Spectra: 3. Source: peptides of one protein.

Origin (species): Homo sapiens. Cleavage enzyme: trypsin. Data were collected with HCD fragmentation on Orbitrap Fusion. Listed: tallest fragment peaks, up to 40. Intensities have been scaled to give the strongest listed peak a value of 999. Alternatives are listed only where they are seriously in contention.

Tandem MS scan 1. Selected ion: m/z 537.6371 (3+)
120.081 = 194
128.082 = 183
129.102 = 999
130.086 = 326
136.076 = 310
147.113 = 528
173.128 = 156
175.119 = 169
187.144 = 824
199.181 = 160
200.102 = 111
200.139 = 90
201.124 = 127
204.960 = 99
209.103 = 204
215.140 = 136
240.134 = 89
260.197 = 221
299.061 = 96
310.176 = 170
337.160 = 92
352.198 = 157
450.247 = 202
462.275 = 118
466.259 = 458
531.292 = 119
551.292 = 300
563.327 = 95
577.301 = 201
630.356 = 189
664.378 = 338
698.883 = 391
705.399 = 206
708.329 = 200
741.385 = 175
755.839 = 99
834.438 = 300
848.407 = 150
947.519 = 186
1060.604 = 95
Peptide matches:
  TLHAQIIEKDAMIK [99%]
Ion assignments:
120.081 = 194 (none)
128.082 = 183 (none)
129.102 = 999 (y1-H2O)
130.086 = 326 (y1-NH3)
136.076 = 310 (none)
147.113 = 528 (y1)
173.128 = 156 (none)
175.119 = 169 (none)
187.144 = 824 (a2)
199.181 = 160 (none)
200.102 = 111 (int(AQ))
200.139 = 90 (none)
201.124 = 127 (none)
204.960 = 99 (none)
209.103 = 204 (int(HA))
215.140 = 136 (b2)
240.134 = 89 (none)
260.197 = 221 (y2)
299.061 = 96 (none)
310.176 = 170 (none)
337.160 = 92 (int(HAQ))
352.198 = 157 (b3)
450.247 = 202 (int(LHAQ))
462.275 = 118 (y4)
466.259 = 458 (y12 3+)
531.292 = 119 (none)
551.292 = 300 (b5)
563.327 = 95 (none)
577.301 = 201 (y5)
630.356 = 189 (y11 2+)
664.378 = 338 (b6)
698.883 = 391 (y12 2+)
705.399 = 206 (y6)
708.329 = 200 (none)
741.385 = 175 (none)
755.839 = 99 (none)
834.438 = 300 (y7)
848.407 = 150 (none)
947.519 = 186 (y8)
1060.604 = 95 (y9)

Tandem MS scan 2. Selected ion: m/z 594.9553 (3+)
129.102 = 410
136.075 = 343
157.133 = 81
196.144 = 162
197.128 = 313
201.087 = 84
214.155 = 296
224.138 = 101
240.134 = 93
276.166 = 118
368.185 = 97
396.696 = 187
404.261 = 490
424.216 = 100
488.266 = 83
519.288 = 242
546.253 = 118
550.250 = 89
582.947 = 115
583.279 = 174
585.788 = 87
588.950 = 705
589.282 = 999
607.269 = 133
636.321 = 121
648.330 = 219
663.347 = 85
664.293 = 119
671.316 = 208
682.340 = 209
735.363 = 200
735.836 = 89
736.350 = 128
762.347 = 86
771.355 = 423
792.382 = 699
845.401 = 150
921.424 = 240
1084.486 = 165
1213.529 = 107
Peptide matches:
  QLAEKEYEGSEDTRK [99%]
Ion assignments:
129.102 = 410 (y1-H2O)
136.075 = 343 (immonium Y)
157.133 = 81 (none)
196.144 = 162 (none)
197.128 = 313 (none)
201.087 = 84 (int(AE))
214.155 = 296 (a2)
224.138 = 101 (b2-H2O)
240.134 = 93 (none)
276.166 = 118 (none)
368.185 = 97 (y6 2+)
396.696 = 187 (y7 2+)
404.261 = 490 (y3)
424.216 = 100 (b4-H2O)
488.266 = 83 (none)
519.288 = 242 (y4)
546.253 = 118 (none)
550.250 = 89 (int(EKEY))
582.947 = 115 (none)
583.279 = 174 (none)
585.788 = 87 (none)
588.950 = 705 (prec-H2O 3+)
589.282 = 999 (prec-NH3 3+)
607.269 = 133 (y10 2+)
636.321 = 121 (none)
648.330 = 219 (y5)
663.347 = 85 (none)
664.293 = 119 (none)
671.316 = 208 (y11 2+)
682.340 = 209 (b6-NH3)
735.363 = 200 (y6)
735.836 = 89 (y12 2+)
736.350 = 128 (none)
762.347 = 86 (y13-H2O 2+)
771.355 = 423 (y13 2+)
792.382 = 699 (y7)
845.401 = 150 (b7-NH3)
921.424 = 240 (y8)
1084.486 = 165 (y9)
1213.529 = 107 (y10)

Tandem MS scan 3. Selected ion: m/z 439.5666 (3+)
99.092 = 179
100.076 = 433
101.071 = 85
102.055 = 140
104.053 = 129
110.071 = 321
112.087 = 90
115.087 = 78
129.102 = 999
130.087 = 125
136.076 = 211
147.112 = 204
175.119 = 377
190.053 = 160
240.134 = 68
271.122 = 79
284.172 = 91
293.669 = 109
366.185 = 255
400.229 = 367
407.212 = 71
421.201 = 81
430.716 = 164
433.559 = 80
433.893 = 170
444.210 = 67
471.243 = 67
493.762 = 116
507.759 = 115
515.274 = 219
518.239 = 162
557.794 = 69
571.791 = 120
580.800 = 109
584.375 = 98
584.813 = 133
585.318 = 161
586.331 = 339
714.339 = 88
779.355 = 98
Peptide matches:
  MRTEGRPSVQR [99%]
Ion assignments:
99.092 = 179 (none)
100.076 = 433 (none)
101.071 = 85 (immonium Q)
102.055 = 140 (immonium E)
104.053 = 129 (immonium M)
110.071 = 321 (none)
112.087 = 90 (immonium R-NH3)
115.087 = 78 (none)
129.102 = 999 (none)
130.087 = 125 (none)
136.076 = 211 (none)
147.112 = 204 (none)
175.119 = 377 (y1)
190.053 = 160 (none)
240.134 = 68 (none)
271.122 = 79 (b2-NH3)
284.172 = 91 (none)
293.669 = 109 (y5 2+)
366.185 = 255 (b6 2+)
400.229 = 367 (y7 2+)
407.212 = 71 (none)
421.201 = 81 (none)
430.716 = 164 (none)
433.559 = 80 (prec-H2O 3+)
433.893 = 170 (prec-NH3 3+)
444.210 = 67 (none)
471.243 = 67 (none)
493.762 = 116 (none)
507.759 = 115 (b9 2+)
515.274 = 219 (y9 2+)
518.239 = 162 (b4)
557.794 = 69 (none)
571.791 = 120 (b10 2+)
580.800 = 109 (none)
584.375 = 98 (none)
584.813 = 133 (y10-NH3 2+)
585.318 = 161 (y10-NH3 2+ iso1)
586.331 = 339 (y5)
714.339 = 88 (b6-NH3)
779.355 = 98 (none)

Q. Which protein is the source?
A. Angiomotin (AMOT, Q4VCS5).

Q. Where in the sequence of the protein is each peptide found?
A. MRTEGRPSVQR (141-151), QLAEKEYEGSEDTRK (521-535), TLHAQIIEKDAMIK (750-763).

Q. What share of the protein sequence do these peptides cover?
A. They cover 4% of the protein, 40 of its 1084 residues.